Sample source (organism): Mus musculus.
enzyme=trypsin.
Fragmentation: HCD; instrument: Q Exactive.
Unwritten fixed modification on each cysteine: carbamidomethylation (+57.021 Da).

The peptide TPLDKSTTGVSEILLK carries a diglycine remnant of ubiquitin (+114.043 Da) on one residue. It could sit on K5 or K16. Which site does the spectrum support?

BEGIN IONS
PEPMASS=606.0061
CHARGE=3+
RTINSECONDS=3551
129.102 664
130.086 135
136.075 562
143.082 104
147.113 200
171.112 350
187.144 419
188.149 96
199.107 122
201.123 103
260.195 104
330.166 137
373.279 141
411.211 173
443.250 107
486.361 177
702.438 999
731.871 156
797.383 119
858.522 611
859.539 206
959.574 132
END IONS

Localized to K5: TPLDK[+114.0429]STTGVSEILLK. Ion evidence (y3^2 at 187.144, y6 at 702.438 and y8 at 858.522) fits K5, not K16.

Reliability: 99%
Peak assignments: 129.10 -> y1-18, 130.09 -> y1-17, 147.11 -> y1, 171.11 -> a2, 187.14 -> y3^2, 199.11 -> b2, 260.20 -> y2, 330.17 -> int(SEI), 373.28 -> y3, 443.25 -> int(SEIL), 486.36 -> y4, 702.44 -> y6, 858.52 -> y8, 959.57 -> y9